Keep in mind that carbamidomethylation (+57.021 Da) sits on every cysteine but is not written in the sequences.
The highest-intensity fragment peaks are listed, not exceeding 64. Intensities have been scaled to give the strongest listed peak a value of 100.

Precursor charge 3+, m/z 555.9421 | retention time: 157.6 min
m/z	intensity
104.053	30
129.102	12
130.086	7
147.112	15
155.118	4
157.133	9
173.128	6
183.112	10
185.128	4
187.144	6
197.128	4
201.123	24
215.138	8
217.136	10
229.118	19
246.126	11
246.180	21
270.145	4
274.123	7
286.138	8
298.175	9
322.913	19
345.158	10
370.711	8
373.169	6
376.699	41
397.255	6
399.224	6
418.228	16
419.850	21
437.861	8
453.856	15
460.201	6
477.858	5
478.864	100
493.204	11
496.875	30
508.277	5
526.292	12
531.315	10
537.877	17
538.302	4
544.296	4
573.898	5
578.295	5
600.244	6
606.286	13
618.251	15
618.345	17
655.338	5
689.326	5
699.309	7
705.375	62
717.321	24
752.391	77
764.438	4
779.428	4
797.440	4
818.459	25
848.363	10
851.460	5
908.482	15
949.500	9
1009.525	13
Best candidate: CLASGEVMISSLGDVK 99%
PTMs: only the fixed ones; Formula: C69H120N18O25S2; Matched intensity: 36%; From protein: Methanethiol oxidase (SELENBP1, Q13228); Organism: Homo sapiens; Stretches of unproven order: C1-L2, S4-E6, G13-D14
Matched peaks: 104.053 [Imm-M], 129.102 [y1-H2O], 130.086 [y1-NH3], 147.112 [y1], 246.126 [a2], 246.180 [y2], 274.123 [b2], 286.138 [internal-GEV], 345.158 [b3], 373.169 [internal-SGEV], 418.228 [y4], 531.315 [y5], 600.244 [b6-H2O], 618.251 [b6], 618.345 [y6], 689.326 [a7], 699.309 [b7-H2O], 705.375 [y7], 717.321 [b7], 818.459 [y8], 848.363 [b8], 949.500 [y9]

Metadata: Species sampled: Homo sapiens. Sample details: material: colorectal tissue, microdissected cells (FFPE); clinical group: normal mucosa. Fragmentation = HCD.